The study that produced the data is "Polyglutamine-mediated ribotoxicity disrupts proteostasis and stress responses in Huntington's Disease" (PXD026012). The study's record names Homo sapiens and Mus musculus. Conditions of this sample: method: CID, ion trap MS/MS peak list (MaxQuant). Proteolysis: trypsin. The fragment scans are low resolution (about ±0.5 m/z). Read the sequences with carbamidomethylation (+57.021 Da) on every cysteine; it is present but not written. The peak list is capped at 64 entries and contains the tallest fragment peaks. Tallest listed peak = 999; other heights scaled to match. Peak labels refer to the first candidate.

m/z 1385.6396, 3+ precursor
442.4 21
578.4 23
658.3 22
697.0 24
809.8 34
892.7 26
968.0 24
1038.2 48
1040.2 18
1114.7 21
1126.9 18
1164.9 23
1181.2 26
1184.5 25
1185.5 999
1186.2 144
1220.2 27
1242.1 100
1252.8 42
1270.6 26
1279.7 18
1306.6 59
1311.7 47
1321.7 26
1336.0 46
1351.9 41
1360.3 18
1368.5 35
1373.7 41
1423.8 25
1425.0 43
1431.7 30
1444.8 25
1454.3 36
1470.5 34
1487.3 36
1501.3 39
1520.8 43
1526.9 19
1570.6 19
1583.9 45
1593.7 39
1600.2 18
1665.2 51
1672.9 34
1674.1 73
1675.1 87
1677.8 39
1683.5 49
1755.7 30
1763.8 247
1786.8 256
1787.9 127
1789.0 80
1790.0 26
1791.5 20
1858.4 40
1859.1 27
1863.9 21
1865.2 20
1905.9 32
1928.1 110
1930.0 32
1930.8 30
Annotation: 442.4 y4, 658.3 b7, 697.0 y14^2, 892.7 y8, 1185.5 y24^2, 1242.1 y25^2, 1321.7 y13, 1431.7 b13, 1501.3 b30-H2O^2, 1520.8 y16, 1786.8 b16, 1787.9 b16 13C, 1905.9 b37^2
Putative IDs:
  [Carbamyl]-GQEEGGGWDVEEDLELPPELDISPGAAGGAEDGFFVPPTK - unlikely, 35%
  anything else - likely, 65%
Neutral mass: 4153.897 Da